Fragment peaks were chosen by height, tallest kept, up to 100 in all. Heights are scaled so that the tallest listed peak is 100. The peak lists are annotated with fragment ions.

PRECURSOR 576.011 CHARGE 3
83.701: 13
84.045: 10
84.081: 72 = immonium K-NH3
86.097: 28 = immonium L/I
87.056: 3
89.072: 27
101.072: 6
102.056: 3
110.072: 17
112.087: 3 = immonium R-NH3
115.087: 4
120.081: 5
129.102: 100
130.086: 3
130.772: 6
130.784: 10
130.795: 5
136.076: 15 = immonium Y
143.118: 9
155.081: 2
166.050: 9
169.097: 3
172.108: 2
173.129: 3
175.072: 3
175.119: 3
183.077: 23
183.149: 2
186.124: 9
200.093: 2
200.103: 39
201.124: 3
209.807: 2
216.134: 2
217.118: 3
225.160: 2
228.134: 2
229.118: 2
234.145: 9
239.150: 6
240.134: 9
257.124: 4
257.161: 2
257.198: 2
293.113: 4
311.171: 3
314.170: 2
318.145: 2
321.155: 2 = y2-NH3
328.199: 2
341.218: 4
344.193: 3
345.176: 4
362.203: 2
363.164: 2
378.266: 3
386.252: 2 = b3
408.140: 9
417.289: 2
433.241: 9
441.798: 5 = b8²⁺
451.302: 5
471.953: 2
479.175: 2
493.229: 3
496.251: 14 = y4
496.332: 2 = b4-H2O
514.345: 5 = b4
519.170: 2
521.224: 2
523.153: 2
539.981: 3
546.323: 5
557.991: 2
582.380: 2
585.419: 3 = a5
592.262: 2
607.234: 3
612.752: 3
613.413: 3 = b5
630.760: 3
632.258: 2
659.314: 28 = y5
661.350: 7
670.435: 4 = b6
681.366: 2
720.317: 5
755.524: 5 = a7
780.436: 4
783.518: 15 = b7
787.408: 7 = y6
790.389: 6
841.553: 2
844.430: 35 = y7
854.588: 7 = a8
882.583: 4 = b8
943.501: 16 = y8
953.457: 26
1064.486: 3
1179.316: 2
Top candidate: RTKKVGIVGKYGTRY
P(correct): 99%
Elemental formula: C78H132N24O20
Intensity explained: 35%
Bond coverage: 9 of 14
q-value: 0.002
Source protein: Large ribosomal subunit protein eL43 (RPL37A, P61513)
Protein's organism: Homo sapiens
Residues the ladder does not order: R1-K3, G12-Y15
Looks chimeric with: AQYEDIAQKS, 2+, precursor 576.78. Ions: 200.103 [b2]; 234.145 [y2]; 362.203 [y3]; 363.164 [b3]; 433.241 [y4]; 546.323 [y5]; 607.234 [b5]; 661.350 [y6]; 720.317 [b6]; 790.389 [y7]; 953.457 [y8]

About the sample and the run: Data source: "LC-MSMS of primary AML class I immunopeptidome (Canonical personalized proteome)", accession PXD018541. In terms of species, the sample is from Homo sapiens. Measurement was carried out with no protease digestion. Instrument for these spectra: Q Exactive HF.